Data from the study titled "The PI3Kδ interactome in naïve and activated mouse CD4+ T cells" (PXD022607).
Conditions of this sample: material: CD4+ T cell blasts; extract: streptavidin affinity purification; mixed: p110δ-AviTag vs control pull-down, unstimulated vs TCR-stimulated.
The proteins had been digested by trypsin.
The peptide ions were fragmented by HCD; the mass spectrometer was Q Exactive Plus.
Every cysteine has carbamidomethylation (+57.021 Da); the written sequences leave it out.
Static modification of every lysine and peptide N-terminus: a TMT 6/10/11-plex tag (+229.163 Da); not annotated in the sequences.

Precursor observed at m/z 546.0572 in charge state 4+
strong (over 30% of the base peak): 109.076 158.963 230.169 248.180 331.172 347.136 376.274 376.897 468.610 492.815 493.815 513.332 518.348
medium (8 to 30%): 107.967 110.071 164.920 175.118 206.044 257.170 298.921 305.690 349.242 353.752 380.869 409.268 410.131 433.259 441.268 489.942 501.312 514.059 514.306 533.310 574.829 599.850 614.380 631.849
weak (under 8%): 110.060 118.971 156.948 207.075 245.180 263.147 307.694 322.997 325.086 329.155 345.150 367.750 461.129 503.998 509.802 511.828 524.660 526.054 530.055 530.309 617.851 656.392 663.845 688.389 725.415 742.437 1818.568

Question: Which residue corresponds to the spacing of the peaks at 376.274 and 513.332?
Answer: The residue matching the gap of 137.058 is histidine (H), residue mass 137.059.

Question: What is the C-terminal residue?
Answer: Residue: lysine (K).

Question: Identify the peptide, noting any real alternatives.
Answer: FKM(+15.99)PSM(+15.99)NIQTHK
Reliability: confident
Could also be: n/a

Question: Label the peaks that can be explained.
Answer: 376.274 y(1)+, 513.332 y(2)+, 257.170 y(2)++, 614.380 y(3)+, 307.694 y(3)++, 742.437 y(4)+, 367.750 b(2)++, 441.268 b(3)++, 533.310 b(5)++, 663.845 b(7)++, 725.415 y(4)-NH3+, 349.242 a(1)+, 530.055 precursor-CH4SO++++, 110.071 Imm-H, 230.169 tag ion, 530.309 precursor-CH4SO++++ isotope

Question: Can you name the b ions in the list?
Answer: b2, b3, b5 and b7.

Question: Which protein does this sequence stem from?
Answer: AHNAK nucleoprotein (Ahnak, E9Q616), residues 1686 to 1697.

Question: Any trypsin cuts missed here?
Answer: Total missed: 1 (after K2).

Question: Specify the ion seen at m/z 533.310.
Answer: Ion b(5)++ is the peak at m/z 533.310: the first 5 residues (FKMPS), charge 2+.